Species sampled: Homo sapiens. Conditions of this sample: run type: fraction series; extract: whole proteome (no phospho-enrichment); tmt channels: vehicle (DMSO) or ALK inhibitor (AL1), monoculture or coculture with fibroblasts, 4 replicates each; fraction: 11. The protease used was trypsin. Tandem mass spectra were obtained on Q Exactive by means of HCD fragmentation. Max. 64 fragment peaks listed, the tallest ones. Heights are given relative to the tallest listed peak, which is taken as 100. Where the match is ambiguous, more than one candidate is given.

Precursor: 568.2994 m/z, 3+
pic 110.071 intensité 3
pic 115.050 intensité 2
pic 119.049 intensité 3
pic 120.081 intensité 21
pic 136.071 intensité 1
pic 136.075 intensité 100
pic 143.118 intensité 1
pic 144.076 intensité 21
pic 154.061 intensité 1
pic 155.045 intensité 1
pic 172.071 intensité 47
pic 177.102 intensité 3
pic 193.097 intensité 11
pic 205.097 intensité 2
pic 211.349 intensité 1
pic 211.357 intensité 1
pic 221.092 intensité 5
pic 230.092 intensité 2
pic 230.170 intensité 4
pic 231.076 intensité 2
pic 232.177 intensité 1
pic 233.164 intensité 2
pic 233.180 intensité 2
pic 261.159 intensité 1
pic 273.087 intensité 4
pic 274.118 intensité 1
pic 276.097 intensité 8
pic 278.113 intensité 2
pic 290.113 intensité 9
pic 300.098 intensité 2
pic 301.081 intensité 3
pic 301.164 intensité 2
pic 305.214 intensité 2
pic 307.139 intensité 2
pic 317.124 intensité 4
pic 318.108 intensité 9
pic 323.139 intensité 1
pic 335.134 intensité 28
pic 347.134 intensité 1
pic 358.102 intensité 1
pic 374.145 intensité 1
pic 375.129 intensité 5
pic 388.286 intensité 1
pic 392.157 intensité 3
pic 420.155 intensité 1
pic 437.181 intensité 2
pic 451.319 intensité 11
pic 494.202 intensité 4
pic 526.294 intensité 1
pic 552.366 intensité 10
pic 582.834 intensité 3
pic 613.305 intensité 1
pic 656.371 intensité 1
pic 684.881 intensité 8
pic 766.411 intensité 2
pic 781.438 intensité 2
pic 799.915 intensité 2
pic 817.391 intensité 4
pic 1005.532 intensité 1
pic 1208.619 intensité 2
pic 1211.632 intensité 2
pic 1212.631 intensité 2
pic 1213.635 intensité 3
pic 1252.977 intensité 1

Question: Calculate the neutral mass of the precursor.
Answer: First m/z − 1.00728, then × 3: 1701.876 Da.

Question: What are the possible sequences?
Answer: NGYGFINRNDTK[+304.2071]
Assignment confidence: very high, 99%

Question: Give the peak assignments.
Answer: 120.08 immonium F | 136.08 immonium Y | 144.08 a2 | 154.06 b2-H2O | 155.05 b2-NH3 | 172.07 b2 | 177.10 internal GF-CO | 193.10 internal GY-CO | 205.10 internal GF | 221.09 internal GY | 233.16 internal FI-CO | 261.16 internal FI | 278.11 internal GYG | 305.21 whole tag | 307.14 a3 | 317.12 b3-H2O | 318.11 b3-NH3 | 335.13 b3 | 374.15 b4-H2O | 375.13 b4-NH3 | 392.16 b4 | 451.32 y1 | 526.29 y6++ | 552.37 y2 | 582.83 y7++ | 656.37 y8++ | 684.88 y9++ | 766.41 y10++ | 781.44 y4

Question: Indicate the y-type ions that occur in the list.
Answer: y1, y2, y4, y6, y7, y8, y9 and y10.

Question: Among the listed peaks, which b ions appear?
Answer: b2, b3 and b4.